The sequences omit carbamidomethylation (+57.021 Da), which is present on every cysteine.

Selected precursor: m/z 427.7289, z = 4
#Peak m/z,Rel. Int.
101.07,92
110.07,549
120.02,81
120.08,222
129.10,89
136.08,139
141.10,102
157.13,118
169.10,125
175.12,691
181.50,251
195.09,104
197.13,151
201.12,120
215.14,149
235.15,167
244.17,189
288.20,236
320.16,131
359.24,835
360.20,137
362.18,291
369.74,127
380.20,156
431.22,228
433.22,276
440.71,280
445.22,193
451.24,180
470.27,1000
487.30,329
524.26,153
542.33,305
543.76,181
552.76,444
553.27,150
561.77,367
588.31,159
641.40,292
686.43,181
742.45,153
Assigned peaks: y1 = 175.12, y2 = 288.20, y3 = 359.24, y4 = 487.30, b3 = 380.20, b11(2+) = 561.77, y4-NH3 = 470.27, b3-H2O = 362.18, b4-H2O = 433.22, b8-H2O(2+) = 445.22, b10-H2O(2+) = 524.26, b11-H2O(2+) = 552.76, a2 = 215.14, int(GH) = 195.09, int(YVG) = 320.16, imm(Q) = 101.07, imm(H) = 110.07, imm(Y) = 136.08
Best hit: EIHAYVGHTGGVQAIR [good, 90%]
Modified residues: none
Elemental formula: C75H118N24O22
Mass error: +0.7 ppm
Bonds covered: 6 of 15
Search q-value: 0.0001
Protein match: Pre-mRNA-processing factor 17 (TGME49_265410, A0A125YIT1)
Location: 310-325
Measured neutral mass: 1706.886 Da

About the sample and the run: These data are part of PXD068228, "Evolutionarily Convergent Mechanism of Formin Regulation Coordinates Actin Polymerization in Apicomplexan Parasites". Species sampled: Toxoplasma gondii ME49. Recorded for this sample: strain: ME49; extract: in-gel tryptic digest. Digestion: trypsin. The instrument was Orbitrap Eclipse.